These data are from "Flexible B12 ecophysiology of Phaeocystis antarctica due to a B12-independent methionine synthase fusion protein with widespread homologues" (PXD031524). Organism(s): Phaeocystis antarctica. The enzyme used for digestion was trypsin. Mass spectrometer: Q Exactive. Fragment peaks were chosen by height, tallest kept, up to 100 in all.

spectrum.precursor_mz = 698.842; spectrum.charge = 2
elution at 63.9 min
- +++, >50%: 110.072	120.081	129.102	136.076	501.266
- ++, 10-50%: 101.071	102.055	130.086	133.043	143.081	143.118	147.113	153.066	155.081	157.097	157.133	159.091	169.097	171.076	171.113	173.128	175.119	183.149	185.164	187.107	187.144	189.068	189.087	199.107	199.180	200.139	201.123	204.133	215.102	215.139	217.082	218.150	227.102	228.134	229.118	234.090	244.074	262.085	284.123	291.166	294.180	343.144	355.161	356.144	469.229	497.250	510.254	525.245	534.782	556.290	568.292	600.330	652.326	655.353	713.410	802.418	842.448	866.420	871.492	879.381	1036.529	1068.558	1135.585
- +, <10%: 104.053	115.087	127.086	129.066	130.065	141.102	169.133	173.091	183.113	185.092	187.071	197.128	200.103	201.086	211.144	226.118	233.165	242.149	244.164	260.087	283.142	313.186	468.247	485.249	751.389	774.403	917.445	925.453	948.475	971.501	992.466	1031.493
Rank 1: C[Carbamidomethyl]TVGLDVAASEFK 0.99
Theoretical neutral mass: 1395.6704 Da; Explained intensity: 25%; Backbone bonds with an ion: 8 of 12; Measured neutral mass: 1395.669 Da; Residues whose order the peaks leave open: C1-T2, G4-L5, S10-E11
Annotated peaks: 102.06 immonium E, 120.08 immonium F, 129.10 y1-H2O, 130.09 y1-NH3, 133.04 a1, 147.11 y1, 234.09 a2, 242.15 internal VAA, 244.07 b2-H2O, 262.09 b2, 294.18 y2, 343.14 b3-H2O, 510.25 y4, 652.33 y6, 751.39 y7, 866.42 y8, 1036.53 y10, 1135.59 y11